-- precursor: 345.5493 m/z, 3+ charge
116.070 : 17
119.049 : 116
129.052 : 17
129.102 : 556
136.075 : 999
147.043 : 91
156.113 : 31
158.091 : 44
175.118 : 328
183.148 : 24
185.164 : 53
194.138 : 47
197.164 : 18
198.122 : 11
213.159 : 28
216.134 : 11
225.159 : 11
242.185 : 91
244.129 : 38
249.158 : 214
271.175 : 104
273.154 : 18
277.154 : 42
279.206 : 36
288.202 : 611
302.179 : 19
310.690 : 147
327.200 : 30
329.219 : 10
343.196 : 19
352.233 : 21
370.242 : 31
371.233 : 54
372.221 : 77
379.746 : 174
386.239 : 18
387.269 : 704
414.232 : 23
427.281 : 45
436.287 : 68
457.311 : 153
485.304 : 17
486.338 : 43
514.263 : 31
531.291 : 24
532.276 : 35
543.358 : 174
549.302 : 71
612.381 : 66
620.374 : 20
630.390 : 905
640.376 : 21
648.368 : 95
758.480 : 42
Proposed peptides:
1. YLKSGVVLR 99%
Elemental formula: C48H83N13O12 | Calculated mass: 1033.6284 Da | Mass error: -2.3 ppm | Protein: MHC class I polypeptide-related sequence A (MICA, Q29983) | Neutral mass: 1033.626 Da | Residues whose order the peaks leave open: none
Peak labels:
ion	m/z
y1	175.118
y2	288.202
y3	387.269
y3++	194.138
y4	486.338
y5	543.358
y6	630.390
y7	758.480
y7++	379.746
y8++	436.287
b2	277.154
b5	549.302
b6	648.368
y1-NH3	158.091
y2-NH3	271.175
y3-NH3	370.242
y6-H2O	612.381
y7-NH3++	371.233
y8-H2O++	427.281
b5-H2O	531.291
b5-NH3	532.276
a2	249.158
a6	620.374
VL-CO internal	185.164
KS-H2O internal	198.122
VL internal	213.159
KS internal	216.134
LK internal	242.185
SGV internal	244.129
KSG internal	273.154
LKS internal	329.219
SGVV internal	343.196
KSGV internal	372.221
LKSG internal	386.239
immonium Y	136.075

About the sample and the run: Sample species: Homo sapiens. Peptides were produced with trypsin as the protease. Fragmentation technique: HCD.